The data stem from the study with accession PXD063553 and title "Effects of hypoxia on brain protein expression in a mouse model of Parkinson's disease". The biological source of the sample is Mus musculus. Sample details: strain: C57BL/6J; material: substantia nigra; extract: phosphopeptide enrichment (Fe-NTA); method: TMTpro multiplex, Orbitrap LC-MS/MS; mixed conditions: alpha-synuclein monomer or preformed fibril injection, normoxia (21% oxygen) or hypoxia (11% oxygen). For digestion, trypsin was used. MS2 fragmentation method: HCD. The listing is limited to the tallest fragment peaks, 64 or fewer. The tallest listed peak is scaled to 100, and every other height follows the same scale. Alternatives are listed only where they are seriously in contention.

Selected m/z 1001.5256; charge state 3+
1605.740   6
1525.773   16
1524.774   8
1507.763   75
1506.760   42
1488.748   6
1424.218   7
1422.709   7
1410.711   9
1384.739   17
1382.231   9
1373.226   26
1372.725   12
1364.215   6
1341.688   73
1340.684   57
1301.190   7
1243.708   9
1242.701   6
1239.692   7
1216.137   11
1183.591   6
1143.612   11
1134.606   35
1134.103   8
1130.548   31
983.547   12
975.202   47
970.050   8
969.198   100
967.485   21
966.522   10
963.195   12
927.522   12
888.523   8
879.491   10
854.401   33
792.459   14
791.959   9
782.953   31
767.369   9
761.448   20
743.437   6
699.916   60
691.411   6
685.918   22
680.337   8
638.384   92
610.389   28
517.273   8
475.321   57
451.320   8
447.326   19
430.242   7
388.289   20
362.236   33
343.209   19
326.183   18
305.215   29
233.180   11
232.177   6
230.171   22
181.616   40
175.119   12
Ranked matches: {"[+304.2071]-GLYPGSSK[+304.2071]PS[+79.9663]PIYISSYSSPAR": "99%"}
PTMs: a TMTpro tag on the N-terminus, a TMTpro tag on K8 and phosphorylation on S10; Elemental formula: C121[13C]14H211N28[15N]4O42P; Error: +3.4 ppm; Share of listed intensity explained: 59%; Backbone bonds with an ion: 17 of 21; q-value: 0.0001; Neutral mass: 3001.555 Da; Order not shown by the fragments: P4-G5, P9-S10, P11-I12, P20-A21
Peak annotations:
y_1+: 175.119
whole tag: 305.215
y_3-NH3+: 326.183
y_3+: 343.209
b_1+: 362.236
y_4+: 430.242
a_2+: 447.326
b_2+: 475.321
y_5+: 517.273
a_3+: 610.389
b_3+: 638.384
y_6+: 680.337
b_8++: 699.916
internal PGSSK[+304.2071]: 761.448
y_7+: 767.369
b_10-H3PO4++: 782.953
b_5+: 792.459
y_8+: 854.401
b_6+: 879.491
b_7+: 966.522
y_9+: 967.485
y_10+: 1130.548
y_19-H3PO4++: 1134.103
y_12+: 1340.684
y_12+ isotope: 1341.688
y_14-H3PO4+: 1506.760
y_14-H3PO4+ isotope: 1507.763